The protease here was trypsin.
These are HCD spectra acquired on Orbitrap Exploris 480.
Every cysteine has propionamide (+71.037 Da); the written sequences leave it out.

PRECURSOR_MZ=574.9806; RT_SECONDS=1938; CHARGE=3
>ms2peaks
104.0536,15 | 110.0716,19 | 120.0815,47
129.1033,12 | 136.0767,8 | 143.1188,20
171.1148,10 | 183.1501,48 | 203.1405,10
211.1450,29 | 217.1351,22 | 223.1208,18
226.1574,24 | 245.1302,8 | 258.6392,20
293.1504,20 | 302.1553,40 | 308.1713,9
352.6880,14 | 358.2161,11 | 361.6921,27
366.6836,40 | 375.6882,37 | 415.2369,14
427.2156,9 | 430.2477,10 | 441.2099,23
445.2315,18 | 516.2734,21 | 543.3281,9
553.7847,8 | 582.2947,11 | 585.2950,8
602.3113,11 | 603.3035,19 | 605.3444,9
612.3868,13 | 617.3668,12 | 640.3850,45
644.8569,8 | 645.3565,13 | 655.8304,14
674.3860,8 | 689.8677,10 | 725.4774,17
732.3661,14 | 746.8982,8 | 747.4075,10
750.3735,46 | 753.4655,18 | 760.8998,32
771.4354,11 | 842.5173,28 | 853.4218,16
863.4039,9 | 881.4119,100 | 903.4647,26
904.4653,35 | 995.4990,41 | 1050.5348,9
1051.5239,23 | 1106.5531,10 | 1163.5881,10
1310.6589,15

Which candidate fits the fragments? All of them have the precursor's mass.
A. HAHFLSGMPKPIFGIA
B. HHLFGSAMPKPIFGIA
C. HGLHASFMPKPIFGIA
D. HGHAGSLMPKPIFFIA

HGLHASFMPKPIFGIA, listed as C. Matched b and y ion counts: 11 for A, 11 for B, 18 for C and 2 for D.

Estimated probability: 0.99
Ion assignments: b_8 (881.41), PI-CO internal (183.15), imm F (120.08), b_7 (750.37), PKPIFG internal (640.39), b_7-H2O++ (366.68), b_6++ (302.16), b_7++ (375.69), b_14++ (760.90), PI internal (211.15), y_8 (842.52), PK internal (226.16), b_8++ (441.21), b_5 (516.27), GL-CO internal (143.12), b_6-H2O++ (293.15), b_5++ (258.64), b_6 (603.30), imm H (110.07), b_4 (445.23), b_4++ (223.12), a_8 (853.42), imm M (104.05), PIFG internal (415.24), b_7-H2O (732.37), y_6 (617.37), PIF internal (358.22), b_11++ (602.31), GL internal (171.11), y_2 (203.14), b_10 (1106.55), b_3 (308.17), b_8-H2O (863.40), b_6-H2O (585.30), b_10++ (553.78)